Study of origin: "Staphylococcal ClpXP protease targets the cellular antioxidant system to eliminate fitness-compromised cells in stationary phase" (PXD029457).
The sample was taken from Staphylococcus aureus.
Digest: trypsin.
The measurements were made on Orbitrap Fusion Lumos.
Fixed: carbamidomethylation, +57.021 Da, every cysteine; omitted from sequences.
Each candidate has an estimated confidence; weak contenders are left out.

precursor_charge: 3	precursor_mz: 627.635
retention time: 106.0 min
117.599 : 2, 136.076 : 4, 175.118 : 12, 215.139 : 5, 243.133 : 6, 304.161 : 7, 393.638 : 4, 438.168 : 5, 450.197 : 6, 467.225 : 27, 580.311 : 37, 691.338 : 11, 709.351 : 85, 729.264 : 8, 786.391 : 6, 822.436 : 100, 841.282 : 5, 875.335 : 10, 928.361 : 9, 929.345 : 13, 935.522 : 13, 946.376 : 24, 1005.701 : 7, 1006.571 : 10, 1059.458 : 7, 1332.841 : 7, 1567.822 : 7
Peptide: DGTENTEQALLEIYER 0.99
Mods: none | Chemical formula: C79H125N21O32 | Monoisotopic mass: 1879.8800 Da | Matched intensity: 88% | Backbone bonds with an ion: 8 of 15 | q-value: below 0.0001 | Taxon: Staphylococcus aureus
Fragment ions:
117.599 : 2 [n/a], 136.076 : 4 [Y immonium], 175.118 : 12 [y1], 215.139 : 5 [int(LE-CO)], 243.133 : 6 [int(LE)], 304.161 : 7 [y2], 393.638 : 4 [n/a], 438.168 : 5 [n/a], 450.197 : 6 [y3-NH3], 467.225 : 27 [y3], 580.311 : 37 [y4], 691.338 : 11 [y5-H2O], 709.351 : 85 [y5], 729.264 : 8 [b7-H2O], 786.391 : 6 [n/a], 822.436 : 100 [y6], 841.282 : 5 [n/a], 875.335 : 10 [b8], 928.361 : 9 [b9-H2O], 929.345 : 13 [b9-NH3], 935.522 : 13 [y7], 946.376 : 24 [b9], 1005.701 : 7 [n/a], 1006.571 : 10 [n/a], 1059.458 : 7 [b10], 1332.841 : 7 [n/a], 1567.822 : 7 [n/a]